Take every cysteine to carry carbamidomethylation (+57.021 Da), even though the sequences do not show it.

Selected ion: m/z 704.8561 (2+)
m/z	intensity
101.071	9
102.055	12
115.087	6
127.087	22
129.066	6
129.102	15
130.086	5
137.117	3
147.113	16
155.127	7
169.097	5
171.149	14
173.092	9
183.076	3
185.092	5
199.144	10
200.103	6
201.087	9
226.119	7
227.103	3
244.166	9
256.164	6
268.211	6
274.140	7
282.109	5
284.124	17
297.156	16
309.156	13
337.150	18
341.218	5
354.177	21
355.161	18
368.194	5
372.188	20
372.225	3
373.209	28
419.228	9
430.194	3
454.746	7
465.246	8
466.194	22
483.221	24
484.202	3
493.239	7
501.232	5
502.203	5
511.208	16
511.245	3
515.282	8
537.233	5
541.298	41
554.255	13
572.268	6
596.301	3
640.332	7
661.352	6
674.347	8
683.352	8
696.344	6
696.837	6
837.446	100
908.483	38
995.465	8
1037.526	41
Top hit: EAK[Carbamyl]EAPAQPAPEK 0.55; else [Carbamyl]-EAKEAPAQPAPEK 0.40
The doubt is over which residue is modified.
Source protein: Splicing factor 3A subunit 2 (SF3A2, Q15428)
Residues: 89-101
Species: Homo sapiens
Peak assignments (top candidate): 101.07 immonium Q, 102.06 a(1)+, 129.10 y(1)-H2O+, 130.09 y(1)-NH3+, 147.11 y(1)+, 169.10 internal AP, 173.09 a(2)+, 183.08 b(2)-H2O+, 200.10 internal AQ, 201.09 b(2)+, 226.12 internal QP, 227.10 internal PE, 297.16 internal PAQ, 354.18 b(3)-H2O+, 355.16 b(3)-NH3+, 368.19 internal APAQ, 372.19 b(3)+, 373.21 y(3)+, 419.23 y(8)++, 454.75 y(9)++, 465.25 internal PAQPA, 483.22 b(4)-H2O+, 484.20 b(4)-NH3+, 501.23 b(4)+, 541.30 y(5)+, 554.26 b(5)-H2O+, 572.27 b(5)+, 596.30 y(11)-NH3++, 640.33 y(12)++, 696.34 parent-NH3++, 837.45 y(8)+, 908.48 y(9)+, 1037.53 y(10)+

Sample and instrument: Sample from Homo sapiens. Conditions of this sample: material: cells; strain: 143B.TK- and its rho0 derivative (mixed); method: SILAC labelling, Q Exactive; silac mix: rho0 cells versus parental 143B.TK- cells. Proteolysis: trypsin. The experiment used HCD for fragmentation.